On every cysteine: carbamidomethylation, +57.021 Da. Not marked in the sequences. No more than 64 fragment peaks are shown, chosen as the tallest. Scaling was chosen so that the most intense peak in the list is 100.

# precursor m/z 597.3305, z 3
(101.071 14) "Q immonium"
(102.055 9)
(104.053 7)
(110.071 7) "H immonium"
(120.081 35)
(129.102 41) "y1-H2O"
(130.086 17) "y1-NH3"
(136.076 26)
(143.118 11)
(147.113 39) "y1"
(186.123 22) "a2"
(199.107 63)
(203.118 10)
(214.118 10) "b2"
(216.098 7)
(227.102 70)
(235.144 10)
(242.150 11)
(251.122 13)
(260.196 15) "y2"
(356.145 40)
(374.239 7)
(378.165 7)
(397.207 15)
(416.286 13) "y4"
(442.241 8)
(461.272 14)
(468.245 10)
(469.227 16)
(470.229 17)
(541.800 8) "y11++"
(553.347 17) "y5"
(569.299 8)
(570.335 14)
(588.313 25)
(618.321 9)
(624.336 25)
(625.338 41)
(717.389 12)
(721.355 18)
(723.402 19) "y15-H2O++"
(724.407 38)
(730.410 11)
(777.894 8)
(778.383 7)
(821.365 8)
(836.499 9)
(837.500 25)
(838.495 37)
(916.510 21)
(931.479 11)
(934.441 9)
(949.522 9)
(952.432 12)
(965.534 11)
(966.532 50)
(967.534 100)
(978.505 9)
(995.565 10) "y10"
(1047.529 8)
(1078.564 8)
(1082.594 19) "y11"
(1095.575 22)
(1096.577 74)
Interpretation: NVIS[Dehydrated]ALQSGGNTLHGVLK
ID confidence: long shot, 15%
Could also be: NVIS[Dehydrated]ALQSGGNTIHGVLK, long shot, 15%
I/L variants: identical fragment masses.
Measured neutral mass: 1788.970 Da

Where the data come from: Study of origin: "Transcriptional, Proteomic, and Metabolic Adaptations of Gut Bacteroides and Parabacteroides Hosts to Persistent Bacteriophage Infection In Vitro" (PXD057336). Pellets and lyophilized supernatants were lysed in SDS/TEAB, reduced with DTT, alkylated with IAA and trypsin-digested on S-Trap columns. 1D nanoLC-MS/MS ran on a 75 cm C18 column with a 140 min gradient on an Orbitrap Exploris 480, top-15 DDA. Proteolysis: trypsin. Peptides were fragmented with HCD and the spectra were recorded on Orbitrap Exploris 480.